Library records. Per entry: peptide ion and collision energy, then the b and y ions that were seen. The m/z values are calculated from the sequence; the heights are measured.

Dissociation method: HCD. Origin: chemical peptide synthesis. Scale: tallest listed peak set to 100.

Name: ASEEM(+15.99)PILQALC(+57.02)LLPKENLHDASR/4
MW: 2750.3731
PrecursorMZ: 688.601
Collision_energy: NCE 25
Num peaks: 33
159.076 4 b2
288.119 3 b3
293.141 1 y5²⁺
333.188 2 y3
417.162 8 b4
448.215 2 y4
518.268 2 y13³⁺
535.273 1 y9²⁺
555.963 3 y14³⁺
564.197 15 b5
579.642 3 y15³⁺
583.799 18 y10²⁺
622.328 5 y16³⁺
640.341 7 y11²⁺
660.023 10 y17³⁺
696.883 5 y12²⁺
697.717 3 y18³⁺
730.068 100 y19³⁺
774.334 2 b7
776.899 14 y13²⁺
779.080 22 y20³⁺
822.094 4 y21³⁺
833.441 6 y14²⁺
859.761 2 b23³⁺
865.109 2 y22³⁺
868.959 8 y15²⁺
887.418 2 b8
932.989 7 y16²⁺
989.531 11 y17²⁺
1015.477 1 b9
1086.514 2 b10
1094.599 7 y19²⁺
1166.591 3 y10

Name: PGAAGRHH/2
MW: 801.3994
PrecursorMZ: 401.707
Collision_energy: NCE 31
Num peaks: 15
155.081 24 b2
156.077 100 y1
226.119 21 b3
289.151 3 y5²⁺
293.136 4 y2
297.156 6 b4
324.172 4 b7²⁺
324.670 15 y6²⁺
353.181 30 y7²⁺
506.258 21 y4
510.278 11 b6
577.295 27 y5
647.337 32 b7
648.332 39 y6
705.354 83 y7

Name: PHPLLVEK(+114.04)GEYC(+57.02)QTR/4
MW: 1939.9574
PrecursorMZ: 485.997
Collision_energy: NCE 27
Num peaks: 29
175.119 7 y1
202.616 1 y3²⁺
223.132 2 b4²⁺
235.119 46 b2
276.167 17 y2
279.674 4 b5²⁺
282.632 4 y4²⁺
332.172 3 b3
364.163 11 y5²⁺
393.729 2 b7²⁺
404.225 34 y3
445.256 57 b4
461.882 2 y10³⁺
514.798 2 b8²⁺
558.340 100 b5
564.256 33 y4
578.264 50 y8²⁺
607.830 6 b10²⁺
615.309 3 y14³⁺
642.786 36 y9²⁺
657.408 19 b6
689.362 6 b11²⁺
692.320 28 y10²⁺
727.319 27 y5
748.862 2 y11²⁺
786.451 4 b7
856.362 6 y6
913.383 42 y7
1155.521 3 y8

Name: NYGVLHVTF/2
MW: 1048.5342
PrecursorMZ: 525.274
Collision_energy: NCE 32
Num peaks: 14
166.086 100 y1
267.134 39 y2
278.114 54 b2
335.135 23 b3
342.677 3 b6²⁺
434.203 3 b4
468.253 5 y8²⁺
503.261 35 y4
616.345 25 y5
715.414 7 y6
772.435 78 y7
783.415 6 b7
884.462 7 b8
935.499 8 y8

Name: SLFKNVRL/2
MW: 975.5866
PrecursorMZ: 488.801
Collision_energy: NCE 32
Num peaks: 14
132.102 2 y1
201.123 32 b2
288.203 4 y2
315.208 12 y5²⁺
348.192 2 b3
387.271 9 y3
388.742 53 y6²⁺
423.253 4 b7²⁺
445.285 12 y7²⁺
501.314 66 y4
590.330 2 b5
629.409 72 y5
776.478 100 y6
889.562 1 y7